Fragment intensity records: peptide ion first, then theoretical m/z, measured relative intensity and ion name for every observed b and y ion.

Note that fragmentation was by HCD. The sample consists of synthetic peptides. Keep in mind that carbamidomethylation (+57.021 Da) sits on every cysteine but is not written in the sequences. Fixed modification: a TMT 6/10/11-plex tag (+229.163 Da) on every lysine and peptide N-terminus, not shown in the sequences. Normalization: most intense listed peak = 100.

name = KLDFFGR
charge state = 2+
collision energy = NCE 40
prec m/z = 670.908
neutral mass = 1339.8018
ProductMz Rel. Int. Annotation
  526.277       100        y4
  175.119        42        y1
  815.539        34        b3
  587.428        19        b1
  232.140        10        y2
  481.807         9      b4++
  379.209         8        y3
  555.342         7      b5++
  583.852         6      b6++
  754.388         6        y6
  641.304         5        y5
  700.512         5        b2
  962.608         3        b4

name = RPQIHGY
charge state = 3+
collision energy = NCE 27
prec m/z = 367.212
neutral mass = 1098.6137
ProductMz Rel. Int. Annotation
  431.266       100      b5++
  459.777        71      b6++
  182.081        51        y1
  239.103        43        y2
  362.737        33      b4++
  306.195        11      b3++
  724.467         8        b4
  376.162         5        y3
  193.639         3      b1++
  386.271         3        b1
  611.383         3        b3
  483.324         2        b2
  489.246         2        y4
  357.682         1      y6++

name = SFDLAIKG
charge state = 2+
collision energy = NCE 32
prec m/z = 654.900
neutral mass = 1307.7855
ProductMz Rel. Int. Annotation
  579.298       100        b3
  730.502        61        y5
  617.384        53      b7++
  433.297        36        y2
  763.419        27        b5
  317.202        26        b1
  546.381        23        y3
  692.382        21        b4
  876.503        16        b6
  992.598        12        y7
  845.529        11        y6
  464.271        10        b2

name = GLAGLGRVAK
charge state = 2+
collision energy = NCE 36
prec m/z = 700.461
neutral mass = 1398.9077
ProductMz Rel. Int. Annotation
  376.276       100        y1
  400.276        34        b2
 1000.646        29        y8
  287.192        28        b1
  471.313        25        b3
  641.418        24        b5
  427.774        22      b7++
  929.609        22        y7
  854.541        21        b7
  447.313        20        y2
  528.334        20        b4
 1113.731        18        y9
 1024.646        17        b9
  759.504        15        y5
  546.381        14        y3
  512.827        12      b9++

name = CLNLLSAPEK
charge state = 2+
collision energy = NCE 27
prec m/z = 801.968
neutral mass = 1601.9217
ProductMz Rel. Int. Annotation
  602.371       100        y3
  760.440        60        y5
  376.276        58        y1
  843.496        47        b5
  730.412        45        b4
  390.201        36        b1
  673.408        32        y4
  873.524        32        y6
  617.328        30        b3
 1001.565        27        b7
  930.528        22        b6
  503.285        21        b2
 1100.651        11        y8
  986.608        10        y7
 1213.735         7        y9
 1227.661         6        b9
  505.318         2        y2

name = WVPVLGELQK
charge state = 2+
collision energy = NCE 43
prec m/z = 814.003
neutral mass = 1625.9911
ProductMz Rel. Int. Annotation
  416.250       100        b1
  515.318        37        b2
  376.276        23        y1
  504.334        15        y2
 1112.688        15        y8
  617.418        11        y3
  803.482        10        y5
  916.567         7        y6
  711.439         5        b4
  746.461         3        y4
  612.371         2        b3
 1015.635         2        y7
 1211.756         2        y9
  824.523         1        b5
 1010.587         1        b7

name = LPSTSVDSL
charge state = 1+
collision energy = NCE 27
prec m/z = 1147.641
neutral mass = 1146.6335
ProductMz Rel. Int. Annotation
  805.394       100        y8
  343.254        89        b1
  929.514        84        b7
  814.487        31        b6
  715.419        21        b5
 1016.546        20        b8
  628.387        17        b4
  527.339        11        b3
  440.307         5        b2
  621.309         2        y6
  520.261         1        y5

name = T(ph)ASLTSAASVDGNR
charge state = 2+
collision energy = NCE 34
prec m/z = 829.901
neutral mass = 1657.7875
ProductMz Rel. Int. Annotation
  346.183       100        y3
  175.119        16        y1
  411.184        15        b1
  977.465        12       y10
 1248.618        12       y13
  876.417         9        y9
 1177.581         9       y12
  789.385         7        y8
  647.311         5        y6
  718.348         5        y7
 1090.549         5       y11
  461.210         4        y4
 1313.619         4       b11
  482.221         3        b2
  289.162         2        y2
  560.279         2        y5
  569.253         2        b3
  682.337         2        b4
  941.454         1        b7
 1012.491         1        b8
 1370.640         1       b12

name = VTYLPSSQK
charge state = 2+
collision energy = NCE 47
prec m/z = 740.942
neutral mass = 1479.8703
ProductMz Rel. Int. Annotation
  430.286       100        b2
  329.239        78        b1
  593.350        47        b3
  376.276        31        y1
  775.451        31        y5
  591.366        12        y3
  706.434        12        b4
  504.334        10        y2
  888.535         3        y6